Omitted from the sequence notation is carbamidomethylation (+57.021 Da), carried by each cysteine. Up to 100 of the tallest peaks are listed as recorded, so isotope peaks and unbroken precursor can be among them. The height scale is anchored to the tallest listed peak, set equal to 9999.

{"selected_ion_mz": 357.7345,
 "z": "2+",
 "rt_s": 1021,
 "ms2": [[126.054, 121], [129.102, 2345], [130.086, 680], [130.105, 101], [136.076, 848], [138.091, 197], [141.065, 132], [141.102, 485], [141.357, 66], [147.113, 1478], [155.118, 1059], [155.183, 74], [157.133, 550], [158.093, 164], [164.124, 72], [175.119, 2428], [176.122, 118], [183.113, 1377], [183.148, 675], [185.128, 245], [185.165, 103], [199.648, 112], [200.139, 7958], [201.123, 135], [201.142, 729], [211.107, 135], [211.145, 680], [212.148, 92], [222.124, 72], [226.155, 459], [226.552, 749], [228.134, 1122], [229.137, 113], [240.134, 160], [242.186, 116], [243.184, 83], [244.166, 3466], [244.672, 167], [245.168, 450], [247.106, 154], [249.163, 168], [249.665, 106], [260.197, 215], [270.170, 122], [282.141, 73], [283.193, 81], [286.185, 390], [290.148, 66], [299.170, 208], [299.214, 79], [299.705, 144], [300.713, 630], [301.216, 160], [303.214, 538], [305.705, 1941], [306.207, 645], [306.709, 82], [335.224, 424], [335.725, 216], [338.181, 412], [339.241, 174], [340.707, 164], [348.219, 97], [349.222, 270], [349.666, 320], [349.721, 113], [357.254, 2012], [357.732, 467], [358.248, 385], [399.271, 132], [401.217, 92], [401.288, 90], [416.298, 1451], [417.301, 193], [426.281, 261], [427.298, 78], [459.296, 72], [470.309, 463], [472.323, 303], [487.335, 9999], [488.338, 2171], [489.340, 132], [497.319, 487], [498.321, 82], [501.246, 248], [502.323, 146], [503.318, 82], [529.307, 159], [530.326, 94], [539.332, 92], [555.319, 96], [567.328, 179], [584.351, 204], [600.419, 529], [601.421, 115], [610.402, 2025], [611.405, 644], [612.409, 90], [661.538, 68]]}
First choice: GGIARIK
ID confidence: 99%
Modified residues: none
Elemental formula: C31H59N11O8
Calculated mass: 713.4548 Da
Intensity explained: 53%
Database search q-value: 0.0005
From protein: DEAD/DEAH box helicase (ENT78_11050, A0A7V4KFA4)
Residues: 711-717
Measured neutral mass: 713.454 Da
Residues whose order the peaks leave open: none
Annotation:
ion	m/z
y1	147.113
y2	260.197
y3	416.298
y4	487.335
y5	600.419
y5^2	300.713
b3	228.134
b4	299.170
y1-H2O	129.102
y1-NH3	130.086
y2-H2O	242.186
y3-NH3	399.271
y4-NH3	470.309
a3	200.139
prec-NH3^2	349.222
prec^2	357.732
internal-IA-CO	157.133
internal-IA	185.128
y1-H2O M+1	130.105
a3 M+1	201.142
b3 M+1	229.137
y5^2 M+1	301.216
prec-NH3^2 M+1	349.721
y3 M+1	417.301
y4 M+1	488.338
y4 M+2	489.340
y5 M+1	601.421

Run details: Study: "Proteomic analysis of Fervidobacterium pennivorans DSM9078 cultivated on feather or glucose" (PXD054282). This sample is of Fervidobacterium pennivorans DSM 9078 origin. Sample details: strain: DSM 9078; genome: CP003260. Protease used: trypsin. Spectra from Orbitrap Exploris 480.